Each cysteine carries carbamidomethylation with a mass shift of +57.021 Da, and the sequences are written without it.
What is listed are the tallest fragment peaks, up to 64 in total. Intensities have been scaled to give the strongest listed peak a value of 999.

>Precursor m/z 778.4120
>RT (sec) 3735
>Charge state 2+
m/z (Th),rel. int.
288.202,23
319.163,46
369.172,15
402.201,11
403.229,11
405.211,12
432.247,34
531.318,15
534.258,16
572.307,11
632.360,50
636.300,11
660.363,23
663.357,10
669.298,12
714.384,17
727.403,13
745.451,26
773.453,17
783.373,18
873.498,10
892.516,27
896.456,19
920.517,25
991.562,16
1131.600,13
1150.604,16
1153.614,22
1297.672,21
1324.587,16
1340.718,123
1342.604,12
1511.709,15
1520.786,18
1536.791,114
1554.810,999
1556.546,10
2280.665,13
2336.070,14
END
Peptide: KTGDYAFLSAVDLR
Probability: 90%
Modifications: none; Monoisotopic mass: 1554.8042 Da; Bond coverage: 7 of 13; Neutral mass: 1554.809 Da
Assigned peaks:
288.202  y2
402.201  b4
403.229  y3
636.300  b6
660.363  y6
773.453  y7
783.373  b7
896.456  b8
920.517  y8
991.562  y9

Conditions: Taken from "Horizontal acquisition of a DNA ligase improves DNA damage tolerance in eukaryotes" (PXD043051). Sample organism: Adineta vaga. Experimental condition: material: whole animal soluble protein extract. Enzymatic digestion was performed using trypsin. Measurements were performed with timsTOF Pro as the instrument.